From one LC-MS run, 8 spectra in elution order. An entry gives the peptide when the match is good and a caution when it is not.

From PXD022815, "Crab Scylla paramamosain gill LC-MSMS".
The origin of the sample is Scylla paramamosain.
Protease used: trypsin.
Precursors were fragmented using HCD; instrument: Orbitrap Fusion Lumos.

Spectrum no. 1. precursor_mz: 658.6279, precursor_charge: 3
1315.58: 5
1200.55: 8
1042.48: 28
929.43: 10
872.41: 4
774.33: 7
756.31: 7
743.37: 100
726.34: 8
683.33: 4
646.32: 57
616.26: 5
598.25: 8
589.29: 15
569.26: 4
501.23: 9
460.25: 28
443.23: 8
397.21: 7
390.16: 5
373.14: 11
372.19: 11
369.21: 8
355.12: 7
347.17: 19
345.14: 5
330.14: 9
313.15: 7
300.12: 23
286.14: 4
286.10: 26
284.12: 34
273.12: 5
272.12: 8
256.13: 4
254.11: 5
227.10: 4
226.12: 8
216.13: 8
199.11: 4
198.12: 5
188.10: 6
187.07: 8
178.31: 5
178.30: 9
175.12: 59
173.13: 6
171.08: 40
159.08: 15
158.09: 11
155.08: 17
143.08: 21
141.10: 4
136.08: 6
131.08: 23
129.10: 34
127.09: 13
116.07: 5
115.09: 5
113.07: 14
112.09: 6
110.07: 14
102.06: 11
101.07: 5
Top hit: GTP(ox)GDSKDGTP(ox)GEPGEIGDR
Confidence in the match: 65%
Also possible: none
Ion assignments: 175.12 -> y1+, 347.17 -> y3+, 460.25 -> y4+, 589.29 -> y5+, 646.32 -> y6+, 743.37 -> y7+, 372.19 -> y7++, 872.41 -> y8+, 929.43 -> y9+, 1042.48 -> y10+, 1200.55 -> y12+, 1315.58 -> y13+, 159.08 -> b2+, 272.12 -> b3+, 774.33 -> b8+, 616.26 -> b13++, 158.09 -> y1-NH3+, 273.12 -> y2-NH3+, 330.14 -> y3-NH3+, 443.23 -> y4-NH3+, 726.34 -> y7-NH3+, 254.11 -> b3-H2O+, 756.31 -> b8-H2O+, 131.08 -> a2+, 127.09 -> int(PG-CO), 143.08 -> int(P(ox)G-CO), 155.08 -> int(PG), 171.08 -> int(P(ox)G), 187.07 -> int(GE), 198.12 -> int(SK-H2O), 199.11 -> int(EP-CO), 216.13 -> int(SK), 227.10 -> int(EP), 284.12 -> int(GEP), 286.10 -> int(P(ox)GD), 286.14 -> int(IGD), 300.12 -> int(P(ox)GE), 373.14 -> int(P(ox)GDS), 397.21 -> int(PGEI), 501.23 -> int(P(ox)GDSK), 569.26 -> int(PGEIGD), 102.06 -> imm E, 112.09 -> imm R-NH3

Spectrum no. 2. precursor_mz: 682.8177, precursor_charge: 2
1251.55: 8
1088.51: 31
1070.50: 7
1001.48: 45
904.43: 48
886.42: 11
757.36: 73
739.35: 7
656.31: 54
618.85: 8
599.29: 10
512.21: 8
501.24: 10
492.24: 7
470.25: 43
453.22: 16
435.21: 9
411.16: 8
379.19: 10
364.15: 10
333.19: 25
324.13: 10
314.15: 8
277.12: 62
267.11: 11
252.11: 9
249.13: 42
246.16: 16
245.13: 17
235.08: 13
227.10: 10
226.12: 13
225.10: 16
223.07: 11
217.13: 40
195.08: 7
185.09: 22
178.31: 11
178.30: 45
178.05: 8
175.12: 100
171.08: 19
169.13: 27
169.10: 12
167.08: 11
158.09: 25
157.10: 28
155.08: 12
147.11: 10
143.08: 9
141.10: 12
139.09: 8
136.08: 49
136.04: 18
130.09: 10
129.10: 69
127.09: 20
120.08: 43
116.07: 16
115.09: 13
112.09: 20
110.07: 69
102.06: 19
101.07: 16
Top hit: LM(diox)SPFTGEHSAR
Confidence in the match: 90%
Also possible: none
Molecular formula: C57H89N17O20S
Residues the ladder does not order: none
Ion assignments: 175.12 -> y1+, 246.16 -> y2+, 333.19 -> y3+, 470.25 -> y4+, 599.29 -> y5+, 656.31 -> y6+, 757.36 -> y7+, 379.19 -> y7++, 904.43 -> y8+, 1001.48 -> y9+, 501.24 -> y9++, 1088.51 -> y10+, 1251.55 -> y11+, 277.12 -> b2+, 364.15 -> b3+, 158.09 -> y1-NH3+, 453.22 -> y4-NH3+, 739.35 -> y7-H2O+, 886.42 -> y8-H2O+, 492.24 -> y9-H2O++, 1070.50 -> y10-H2O+, 249.13 -> a2+, 157.10 -> int(SP-CO), 167.08 -> int(SP-H2O), 185.09 -> int(SP), 217.13 -> int(PF-CO), 225.10 -> int(HS), 245.13 -> int(PF), 267.11 -> int(EH), 324.13 -> int(GEH), 411.16 -> int(GEHS), 102.06 -> imm E, 110.07 -> imm H, 112.09 -> imm R-NH3, 120.08 -> imm F

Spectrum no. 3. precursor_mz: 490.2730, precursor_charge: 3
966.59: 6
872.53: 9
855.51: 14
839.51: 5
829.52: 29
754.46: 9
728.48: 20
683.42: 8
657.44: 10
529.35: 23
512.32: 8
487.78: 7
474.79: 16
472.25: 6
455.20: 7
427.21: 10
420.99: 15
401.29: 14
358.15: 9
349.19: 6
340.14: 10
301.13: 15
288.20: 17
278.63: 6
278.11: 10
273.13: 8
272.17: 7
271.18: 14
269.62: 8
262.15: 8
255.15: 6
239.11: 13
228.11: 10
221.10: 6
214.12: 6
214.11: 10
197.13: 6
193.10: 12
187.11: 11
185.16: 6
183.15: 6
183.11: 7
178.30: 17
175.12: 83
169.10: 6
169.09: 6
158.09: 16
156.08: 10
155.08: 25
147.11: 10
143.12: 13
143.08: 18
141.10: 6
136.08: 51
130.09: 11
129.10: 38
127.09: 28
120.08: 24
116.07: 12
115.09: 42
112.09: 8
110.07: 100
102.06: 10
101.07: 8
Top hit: unknown

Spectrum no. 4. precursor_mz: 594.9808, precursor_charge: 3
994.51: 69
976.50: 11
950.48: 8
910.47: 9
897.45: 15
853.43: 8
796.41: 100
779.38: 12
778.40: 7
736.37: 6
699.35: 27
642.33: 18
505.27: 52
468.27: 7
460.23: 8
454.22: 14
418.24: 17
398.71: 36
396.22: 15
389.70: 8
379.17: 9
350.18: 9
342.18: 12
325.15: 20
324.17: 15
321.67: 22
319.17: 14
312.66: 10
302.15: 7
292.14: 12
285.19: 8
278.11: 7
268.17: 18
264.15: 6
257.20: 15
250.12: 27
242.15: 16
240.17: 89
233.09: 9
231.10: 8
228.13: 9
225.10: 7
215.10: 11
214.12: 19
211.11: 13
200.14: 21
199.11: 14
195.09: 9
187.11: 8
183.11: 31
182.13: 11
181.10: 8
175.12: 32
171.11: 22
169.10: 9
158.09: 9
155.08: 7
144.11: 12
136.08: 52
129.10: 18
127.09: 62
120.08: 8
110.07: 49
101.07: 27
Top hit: K(carb)LQVNYPTPGHSVSGR
Confidence in the match: 50%
Also possible: (carb)-KLQVNYPTPGHSVSGR (prob. 35%)
Ion assignments under the best match: 175.12 -> y1+, 319.17 -> y3+, 418.24 -> y4+, 505.27 -> y5+, 642.33 -> y6+, 321.67 -> y6++, 699.35 -> y7+, 350.18 -> y7++, 796.41 -> y8+, 398.71 -> y8++, 897.45 -> y9+, 994.51 -> y10+, 285.19 -> b2+, 158.09 -> y1-NH3+, 302.15 -> y3-NH3+, 312.66 -> y6-H2O++, 778.40 -> y8-H2O+, 779.38 -> y8-NH3+, 389.70 -> y8-H2O++, 976.50 -> y10-H2O+, 268.17 -> b2-NH3+, 396.22 -> b3-NH3+, 144.11 -> a1+, 257.20 -> a2+, 127.09 -> int(PG-CO), 155.08 -> int(PG), 169.10 -> int(SV-H2O), 171.11 -> int(PT-CO), 181.10 -> int(PT-H2O), 187.11 -> int(SV), 195.09 -> int(GH), 199.11 -> int(PT), 200.14 -> int(QV-CO), 214.12 -> int(VN), 225.10 -> int(HS), 228.13 -> int(QV), 242.15 -> int(LQ), 250.12 -> int(NY-CO), 278.11 -> int(NY), 292.14 -> int(PGH), 324.17 -> int(HSV), 342.18 -> int(QVN), 379.17 -> int(PGHS), 101.07 -> imm Q, 110.07 -> imm H, 136.08 -> imm Y

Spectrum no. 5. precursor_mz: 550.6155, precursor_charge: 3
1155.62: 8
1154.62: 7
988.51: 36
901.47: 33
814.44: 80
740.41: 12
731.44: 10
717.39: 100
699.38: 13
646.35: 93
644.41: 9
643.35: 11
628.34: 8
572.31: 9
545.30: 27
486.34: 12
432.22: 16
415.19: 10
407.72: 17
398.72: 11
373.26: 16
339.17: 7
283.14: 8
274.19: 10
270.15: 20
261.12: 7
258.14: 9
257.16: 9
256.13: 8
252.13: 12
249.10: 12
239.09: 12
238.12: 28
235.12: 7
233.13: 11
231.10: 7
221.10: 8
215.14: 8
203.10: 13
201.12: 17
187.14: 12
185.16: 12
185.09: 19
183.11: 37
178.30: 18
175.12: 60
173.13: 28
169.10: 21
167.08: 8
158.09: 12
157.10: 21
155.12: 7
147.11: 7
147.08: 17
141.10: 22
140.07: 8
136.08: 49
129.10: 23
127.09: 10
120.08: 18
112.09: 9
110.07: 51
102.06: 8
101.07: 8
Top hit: TEQHPYYSGTLVVR
Confidence in the match: 99%
Also possible: none
Molecular formula: C74H112N20O23
Termini: one end was not made by the enzyme
Residues the ladder does not order: T1-E2, Q3-H4, P5-Y7, G9-T10
Ion assignments: 175.12 -> y1+, 274.19 -> y2+, 373.26 -> y3+, 486.34 -> y4+, 644.41 -> y6+, 731.44 -> y7+, 1154.62 -> y10+, 231.10 -> b2+, 158.09 -> y1-NH3+, 257.16 -> y2-NH3+, 203.10 -> a2+, 101.07 -> imm Q, 102.06 -> imm E, 110.07 -> imm H, 112.09 -> imm R-NH3, 136.08 -> imm Y, 1155.62 -> y10+ isotope

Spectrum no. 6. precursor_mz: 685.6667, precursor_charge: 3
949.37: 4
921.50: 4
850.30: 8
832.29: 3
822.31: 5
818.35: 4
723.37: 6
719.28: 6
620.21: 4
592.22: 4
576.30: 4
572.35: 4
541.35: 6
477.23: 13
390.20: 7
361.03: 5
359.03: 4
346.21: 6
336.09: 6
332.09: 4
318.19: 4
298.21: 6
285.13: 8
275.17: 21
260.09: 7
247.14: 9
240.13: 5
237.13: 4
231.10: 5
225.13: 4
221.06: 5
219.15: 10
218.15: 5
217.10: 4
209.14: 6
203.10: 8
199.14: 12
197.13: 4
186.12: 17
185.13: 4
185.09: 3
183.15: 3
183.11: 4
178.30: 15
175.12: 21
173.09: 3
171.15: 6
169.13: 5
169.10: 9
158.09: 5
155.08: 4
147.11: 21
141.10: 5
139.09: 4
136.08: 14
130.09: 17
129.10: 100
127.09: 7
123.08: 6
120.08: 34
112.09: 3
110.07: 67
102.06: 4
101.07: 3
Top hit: GKTEGM(diox)DFHVVVFVSDGAK
Confidence in the match: 80%
Also possible: none
Ion assignments: 147.11 -> y1+, 218.15 -> y2+, 275.17 -> y3+, 390.20 -> y4+, 477.23 -> y5+, 576.30 -> y6+, 723.37 -> y7+, 921.50 -> y9+, 186.12 -> b2+, 129.10 -> y1-H2O+, 130.09 -> y1-NH3+, 169.10 -> b2-NH3+, 260.09 -> int(SDG), 298.21 -> int(VVV), 336.09 -> int(GM(diox)D), 346.21 -> int(VVF), 102.06 -> imm E, 110.07 -> imm H, 120.08 -> imm F

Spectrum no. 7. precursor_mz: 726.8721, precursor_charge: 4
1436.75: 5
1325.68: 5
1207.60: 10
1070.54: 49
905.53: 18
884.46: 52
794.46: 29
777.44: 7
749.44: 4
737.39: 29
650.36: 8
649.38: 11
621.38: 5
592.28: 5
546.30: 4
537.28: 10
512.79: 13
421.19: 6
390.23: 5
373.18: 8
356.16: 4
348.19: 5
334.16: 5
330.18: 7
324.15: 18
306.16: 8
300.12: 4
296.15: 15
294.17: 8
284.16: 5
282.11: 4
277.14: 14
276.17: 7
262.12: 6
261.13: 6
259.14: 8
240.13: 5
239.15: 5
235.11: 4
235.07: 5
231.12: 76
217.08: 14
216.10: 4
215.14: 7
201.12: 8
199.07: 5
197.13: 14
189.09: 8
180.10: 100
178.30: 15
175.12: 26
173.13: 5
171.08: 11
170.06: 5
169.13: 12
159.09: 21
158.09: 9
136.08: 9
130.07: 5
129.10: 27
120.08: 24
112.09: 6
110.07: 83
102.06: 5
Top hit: LM(ox)SELSDHRLLEQKHWFSLFNTR with an M+1 precursor
Confidence in the match: 90%
Also possible: none
Molecular formula: C130H199N37O37S
Residues the ladder does not order: L1-M2, S3-K14, F20-N21
Ion assignments: 175.12 -> y1+, 276.17 -> y2+, 537.28 -> y4+, 650.36 -> y5+, 737.39 -> y6+, 884.46 -> y7+, 1070.54 -> y8+, 1207.60 -> y9+, 261.13 -> b2+, 158.09 -> y1-NH3+, 259.14 -> y2-NH3+, 373.18 -> y3-NH3+, 197.13 -> b2-CH4SO+, 284.16 -> b3-CH4SO+, 330.18 -> int(FSL-H2O), 348.19 -> int(FSL), 421.19 -> int(WFS), 102.06 -> imm E, 110.07 -> imm H, 112.09 -> imm R-NH3, 120.08 -> imm F, 159.09 -> imm W

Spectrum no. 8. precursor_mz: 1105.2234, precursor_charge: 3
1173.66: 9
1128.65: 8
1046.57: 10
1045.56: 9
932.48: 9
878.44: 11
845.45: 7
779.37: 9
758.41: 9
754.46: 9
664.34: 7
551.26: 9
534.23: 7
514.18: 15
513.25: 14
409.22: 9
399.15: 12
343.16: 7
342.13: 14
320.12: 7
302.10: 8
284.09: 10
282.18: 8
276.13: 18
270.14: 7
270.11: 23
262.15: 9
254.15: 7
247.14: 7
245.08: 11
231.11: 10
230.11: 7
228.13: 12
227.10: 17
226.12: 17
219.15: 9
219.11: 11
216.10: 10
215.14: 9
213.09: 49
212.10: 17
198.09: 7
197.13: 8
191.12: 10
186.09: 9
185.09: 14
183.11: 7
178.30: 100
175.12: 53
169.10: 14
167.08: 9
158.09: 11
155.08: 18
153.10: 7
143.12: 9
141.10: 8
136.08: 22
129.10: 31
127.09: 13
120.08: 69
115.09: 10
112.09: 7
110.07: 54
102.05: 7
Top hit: AGPDEGDFVAFGLTGGYPEFRFNIGAGPAIIR with an M+2 precursor
Confidence in the match: 60%
Also possible: none
Ion assignments: 175.12 -> y1+, 754.46 -> y8+, 1128.65 -> y11+, 226.12 -> b3+, 158.09 -> y1-NH3+, 102.05 -> imm E, 112.09 -> imm R-NH3, 120.08 -> imm F, 136.08 -> imm Y